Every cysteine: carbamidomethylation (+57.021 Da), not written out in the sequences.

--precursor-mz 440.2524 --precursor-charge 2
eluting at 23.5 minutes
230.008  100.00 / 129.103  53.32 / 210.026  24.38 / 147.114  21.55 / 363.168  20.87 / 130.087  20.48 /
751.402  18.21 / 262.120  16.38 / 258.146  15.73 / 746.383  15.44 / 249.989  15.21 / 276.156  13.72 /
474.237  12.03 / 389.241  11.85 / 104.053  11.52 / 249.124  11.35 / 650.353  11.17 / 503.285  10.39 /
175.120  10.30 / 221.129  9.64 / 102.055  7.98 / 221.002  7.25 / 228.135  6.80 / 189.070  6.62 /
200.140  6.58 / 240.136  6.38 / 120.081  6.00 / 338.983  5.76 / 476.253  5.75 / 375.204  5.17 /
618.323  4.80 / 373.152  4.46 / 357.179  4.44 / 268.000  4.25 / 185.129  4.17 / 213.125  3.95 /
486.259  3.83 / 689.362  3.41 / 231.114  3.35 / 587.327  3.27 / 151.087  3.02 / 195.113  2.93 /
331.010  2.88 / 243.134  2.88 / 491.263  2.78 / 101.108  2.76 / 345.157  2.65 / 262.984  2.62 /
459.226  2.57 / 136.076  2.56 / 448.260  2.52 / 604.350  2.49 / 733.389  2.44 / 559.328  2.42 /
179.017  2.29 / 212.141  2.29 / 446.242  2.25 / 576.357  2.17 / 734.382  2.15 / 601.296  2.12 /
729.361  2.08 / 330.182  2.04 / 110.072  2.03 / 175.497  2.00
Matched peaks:
  101.108 a1
  102.055 E immonium
  120.081 F immonium
  129.103 y1-H2O
  130.087 y1-NH3
  147.114 y1
  212.141 b2-H2O
  213.125 b2-NH3
  258.146 y2-H2O
  276.156 y2
  345.157 internal-TFN-H2O
  357.179 internal-NLE
  363.168 internal-TFN
  375.204 internal-FNL
  389.241 y3
  474.237 b4-NH3
  476.253 internal-TFNL
  486.259 y4-NH3
  491.263 b4
  503.285 y4
  587.327 b5-NH3
  604.350 b5
  650.353 y5
  733.389 b6
  734.382 y6-NH3
  751.402 y6
Match: KTFNLEK
How sure: almost certain
Modified residues: none; Calculated monoisotopic mass: 878.4862 Da; Intensity explained: 46%; Backbone bonds with an ion: 6 of 6; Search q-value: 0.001

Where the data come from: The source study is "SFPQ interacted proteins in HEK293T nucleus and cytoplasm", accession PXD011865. Sample: Homo sapiens. The peptides result from digestion with trypsin. The instrument was LTQ Orbitrap Elite, and the fragmentation method was HCD.